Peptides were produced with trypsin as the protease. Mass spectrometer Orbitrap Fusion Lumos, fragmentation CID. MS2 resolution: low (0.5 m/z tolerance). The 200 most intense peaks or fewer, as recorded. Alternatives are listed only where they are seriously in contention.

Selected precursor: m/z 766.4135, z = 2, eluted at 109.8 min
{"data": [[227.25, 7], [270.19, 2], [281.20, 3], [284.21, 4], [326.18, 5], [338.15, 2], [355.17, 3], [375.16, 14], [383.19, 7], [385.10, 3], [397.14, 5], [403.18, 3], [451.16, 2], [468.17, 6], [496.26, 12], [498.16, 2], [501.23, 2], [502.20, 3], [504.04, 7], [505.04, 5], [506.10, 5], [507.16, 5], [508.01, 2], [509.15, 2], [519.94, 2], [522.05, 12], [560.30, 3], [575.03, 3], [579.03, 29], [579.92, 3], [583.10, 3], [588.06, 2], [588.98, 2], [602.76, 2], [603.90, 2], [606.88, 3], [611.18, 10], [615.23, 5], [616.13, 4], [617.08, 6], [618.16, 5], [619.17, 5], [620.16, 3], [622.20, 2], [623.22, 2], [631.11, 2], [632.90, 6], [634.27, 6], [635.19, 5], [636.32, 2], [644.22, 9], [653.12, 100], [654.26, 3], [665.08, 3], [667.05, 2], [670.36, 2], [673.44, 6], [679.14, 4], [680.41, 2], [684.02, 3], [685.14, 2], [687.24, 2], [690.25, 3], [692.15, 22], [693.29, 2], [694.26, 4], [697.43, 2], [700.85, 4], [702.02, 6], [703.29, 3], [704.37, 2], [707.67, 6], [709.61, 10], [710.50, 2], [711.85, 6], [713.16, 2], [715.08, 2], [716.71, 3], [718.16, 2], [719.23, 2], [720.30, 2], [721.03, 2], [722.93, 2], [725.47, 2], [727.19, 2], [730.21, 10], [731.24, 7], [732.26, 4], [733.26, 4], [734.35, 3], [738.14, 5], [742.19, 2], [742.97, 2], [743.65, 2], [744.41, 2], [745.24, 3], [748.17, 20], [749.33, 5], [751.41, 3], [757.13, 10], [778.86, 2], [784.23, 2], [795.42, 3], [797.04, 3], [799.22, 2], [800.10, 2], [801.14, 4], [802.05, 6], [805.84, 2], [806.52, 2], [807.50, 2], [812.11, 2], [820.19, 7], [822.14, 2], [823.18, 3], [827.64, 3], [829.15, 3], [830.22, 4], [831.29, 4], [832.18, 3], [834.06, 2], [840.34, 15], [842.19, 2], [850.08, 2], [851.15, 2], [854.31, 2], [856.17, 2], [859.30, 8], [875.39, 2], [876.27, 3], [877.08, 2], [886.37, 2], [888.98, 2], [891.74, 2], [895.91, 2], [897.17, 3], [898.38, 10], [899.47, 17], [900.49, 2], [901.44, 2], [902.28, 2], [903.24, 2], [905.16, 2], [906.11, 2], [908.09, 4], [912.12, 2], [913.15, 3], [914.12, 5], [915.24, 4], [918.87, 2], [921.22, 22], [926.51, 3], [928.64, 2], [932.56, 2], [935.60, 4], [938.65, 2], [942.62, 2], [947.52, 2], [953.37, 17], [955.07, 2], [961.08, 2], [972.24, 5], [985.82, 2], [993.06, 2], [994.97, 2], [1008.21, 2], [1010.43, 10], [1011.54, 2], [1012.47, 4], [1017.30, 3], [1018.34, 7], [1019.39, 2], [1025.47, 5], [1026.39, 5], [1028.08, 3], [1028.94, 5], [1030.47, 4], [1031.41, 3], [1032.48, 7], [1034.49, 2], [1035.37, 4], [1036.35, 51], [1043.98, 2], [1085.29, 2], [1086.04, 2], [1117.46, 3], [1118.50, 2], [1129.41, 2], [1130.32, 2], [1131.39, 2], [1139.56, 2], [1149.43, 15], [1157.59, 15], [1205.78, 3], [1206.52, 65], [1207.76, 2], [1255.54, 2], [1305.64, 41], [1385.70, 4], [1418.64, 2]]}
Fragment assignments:
* 375.16 = y2+ +C[+125.0477]K
* 522.05 = y3+ +F
* 579.03 = y4+ +G
* 692.15 = y5+ +L
* 820.19 = y6+ +Q
* 921.22 = y7+ +T
* 1036.35 = y8+ +D
* 1149.43 = y9+ +L
* 1206.52 = y10+ +G
* 1305.64 = y11+ +V
* 653.12 = y11++
* 709.61 = y12++ +L
* 326.18 = b3+ +ILV
* 383.19 = b4+ +G
* 496.26 = b5+ +L
* 611.18 = b6+ +D
* 840.34 = b8+ +TQ
* 953.37 = b9+ +L
* 1010.43 = b10+ +G
* 1157.59 = b11+ +F
* 1385.70 = b12+ +C[+125.0477]
* 1018.34 = y8-H2O+
* 644.22 = y11-H2O++
* 694.26 = b7-H2O+
* 1139.56 = b11-H2O+
* 355.17 = a4+
* 468.17 = a5+
* 757.13 = p-H2O++
* 579.92 = y4+ iso1
* 693.29 = y5+ iso1
* 1011.54 = b10+ iso1
Interpretation: ILVGLDTQLGFC[+125.0477]K
Certainty: near certain
Alternative assignments: none in contention
Molecular formula: C70H114N16O20S | Calculated monoisotopic mass: 1530.8116 Da | Error: +0.6 ppm | Share of listed intensity explained: 49% | Precursor neutral mass: 1530.812 Da | Stretches of unproven order: none